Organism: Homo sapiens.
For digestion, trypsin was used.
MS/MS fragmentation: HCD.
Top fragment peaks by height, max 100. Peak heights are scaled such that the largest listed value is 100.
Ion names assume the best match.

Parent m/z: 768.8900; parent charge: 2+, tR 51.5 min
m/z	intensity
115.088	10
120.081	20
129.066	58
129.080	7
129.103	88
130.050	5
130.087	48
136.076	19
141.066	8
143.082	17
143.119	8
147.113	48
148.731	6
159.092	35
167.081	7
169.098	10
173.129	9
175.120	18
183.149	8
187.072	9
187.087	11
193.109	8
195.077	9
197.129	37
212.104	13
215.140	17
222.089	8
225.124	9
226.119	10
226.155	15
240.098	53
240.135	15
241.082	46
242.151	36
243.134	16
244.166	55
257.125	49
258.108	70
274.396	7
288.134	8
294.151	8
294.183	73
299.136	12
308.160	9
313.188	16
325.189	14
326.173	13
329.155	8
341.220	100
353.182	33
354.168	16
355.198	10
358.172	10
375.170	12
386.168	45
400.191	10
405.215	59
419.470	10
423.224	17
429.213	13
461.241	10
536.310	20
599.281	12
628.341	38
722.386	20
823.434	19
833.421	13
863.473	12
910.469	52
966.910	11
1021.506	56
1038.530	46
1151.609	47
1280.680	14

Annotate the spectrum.
120.081 -> immonium F, 129.066 -> b2, 129.103 -> y1-H2O, 130.087 -> y1-NH3, 147.113 -> y1, 159.092 -> immonium W, 215.140 -> internal-EI-CO, 225.124 -> internal-EI-H2O, 240.098 -> b3-NH3, 242.151 -> internal-IQ, 243.134 -> internal-EI, 257.125 -> b3, 258.108 -> internal-QE, 288.134 -> internal-TW, 294.183 -> y2, 358.172 -> a4, 375.170 -> internal-STW, 386.168 -> b4, 405.215 -> y3-H2O, 423.224 -> y3, 429.213 -> internal-WLE, 536.310 -> y4, 722.386 -> y5, 823.434 -> y6, 910.469 -> y7, 1021.506 -> y8-NH3, 1038.530 -> y8, 1151.609 -> y9

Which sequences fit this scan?
1. GAQEIQSTWLEFK | 0.99

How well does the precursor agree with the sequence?
The mass error is +2.2 ppm, as the calculated m/z is 768.8883.

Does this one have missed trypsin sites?
Count: 0.